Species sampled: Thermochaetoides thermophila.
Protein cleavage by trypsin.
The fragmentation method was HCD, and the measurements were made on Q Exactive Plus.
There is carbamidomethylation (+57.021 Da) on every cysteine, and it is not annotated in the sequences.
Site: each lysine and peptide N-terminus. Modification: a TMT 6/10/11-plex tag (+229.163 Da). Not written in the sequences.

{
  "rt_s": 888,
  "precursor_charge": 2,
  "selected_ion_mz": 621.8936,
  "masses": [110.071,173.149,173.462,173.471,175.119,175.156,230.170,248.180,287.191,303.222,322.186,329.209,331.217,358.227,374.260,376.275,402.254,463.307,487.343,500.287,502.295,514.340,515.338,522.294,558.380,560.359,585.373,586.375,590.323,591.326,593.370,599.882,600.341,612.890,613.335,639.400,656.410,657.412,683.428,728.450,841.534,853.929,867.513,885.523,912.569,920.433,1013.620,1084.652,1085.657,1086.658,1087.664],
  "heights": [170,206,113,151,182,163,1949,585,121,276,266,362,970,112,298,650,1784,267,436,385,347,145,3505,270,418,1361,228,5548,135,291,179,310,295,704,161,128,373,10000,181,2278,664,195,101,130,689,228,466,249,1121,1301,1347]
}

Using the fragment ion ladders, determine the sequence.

The precursor has m/z 621.8936 and charge 2+, which gives a neutral mass of 1241.773 Da.

y series read C-terminus first; origin at water plus a proton (19.018):
y1 376.275: +357.257 = K(+229.16)
y2 463.307: +87.032 = S
y3 560.359: +97.052 = P
y4 657.412: +97.053 = P
y5 728.450: +71.038 = A
y6 841.534: +113.084 = L/I
y7 912.569: +71.035 = A
The whole peptide (MH+) lies 330.21 above the last y ion, matching T with the terminal +229.16

For the b series, read from the N-terminus and start from a proton (1.007):
b1 331.217: +330.210 = T with the terminal +229.16
b2 402.254: +71.037 = A
b3 515.338: +113.084 = L/I
b4 586.375: +71.037 = A
b5 683.428: +97.053 = P
b7 867.513: +184.085 = maybe P + S; order not shown
(MH+ - H2O) less the final b ion: 357.26 = K(+229.16)

We match the spectrum to TALAPPSK, calculated mass 1241.775 Da. These steps cannot tell L from I.

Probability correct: 0.99
Annotated peaks: y1+ = 376.28 | y2+ = 463.31 | y3+ = 560.36 | y4+ = 657.41 | y4++ = 329.21 | y5+ = 728.45 | y6+ = 841.53 | y7+ = 912.57 | b1+ = 331.22 | b2+ = 402.25 | b3+ = 515.34 | b4+ = 586.38 | b5+ = 683.43 | b7+ = 867.51 | y4-H2O+ = 639.40 | a1+ = 303.22 | a2+ = 374.26 | a3+ = 487.34 | a4+ = 558.38 | prec-H2O++ = 612.89 | intact tag = 230.17